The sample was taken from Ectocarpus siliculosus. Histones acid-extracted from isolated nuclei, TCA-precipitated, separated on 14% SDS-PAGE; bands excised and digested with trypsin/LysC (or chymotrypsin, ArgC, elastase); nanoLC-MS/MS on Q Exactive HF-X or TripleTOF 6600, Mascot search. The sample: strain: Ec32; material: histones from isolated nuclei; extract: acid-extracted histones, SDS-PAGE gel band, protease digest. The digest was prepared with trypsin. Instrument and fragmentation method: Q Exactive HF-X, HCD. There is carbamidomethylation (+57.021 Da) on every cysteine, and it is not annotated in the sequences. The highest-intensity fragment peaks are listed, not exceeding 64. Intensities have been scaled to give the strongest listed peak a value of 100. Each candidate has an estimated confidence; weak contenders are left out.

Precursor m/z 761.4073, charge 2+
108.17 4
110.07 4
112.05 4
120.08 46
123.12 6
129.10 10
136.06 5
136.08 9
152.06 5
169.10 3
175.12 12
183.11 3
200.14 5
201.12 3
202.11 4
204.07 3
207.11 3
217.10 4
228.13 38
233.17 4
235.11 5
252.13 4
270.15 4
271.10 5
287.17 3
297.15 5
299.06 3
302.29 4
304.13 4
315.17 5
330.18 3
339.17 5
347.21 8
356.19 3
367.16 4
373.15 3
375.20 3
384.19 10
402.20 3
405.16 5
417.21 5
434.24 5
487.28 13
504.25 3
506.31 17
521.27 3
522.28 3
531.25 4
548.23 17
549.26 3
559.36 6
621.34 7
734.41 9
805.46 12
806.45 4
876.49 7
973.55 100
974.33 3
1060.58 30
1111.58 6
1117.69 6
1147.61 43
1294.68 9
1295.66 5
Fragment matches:
ion	m/z
y(9)	973.55
F immonium	120.08
y(11)	1147.61
b(3)	228.13
y(10)	1060.58
y(4)	506.31
y(9)^2+	487.28
y(7)	805.46
y(1)	175.12
y(12)	1294.68
y(6)	734.41
a(4)	347.21
y(5)	621.34
y(8)	876.49
FS internal	235.11
a(3)	200.14
FS-H2O internal	217.10
b(6)-H2O	531.25
a(6)	521.27
b(4)	375.20
y(10)-NH3^2+	522.28
PA internal	169.10
FS-CO internal	207.11
b(6)	549.26
Match: GGLFSSPAALDAFLR
Estimated confidence: 0.99
Formula: C70H108N18O20 | Theoretical neutral mass: 1520.7987 Da | Matched intensity: 66% | Bond coverage: 10 of 14 | Protein: Calcium/calmodulin-dependent protein kinase IV (PK, D8LEH8)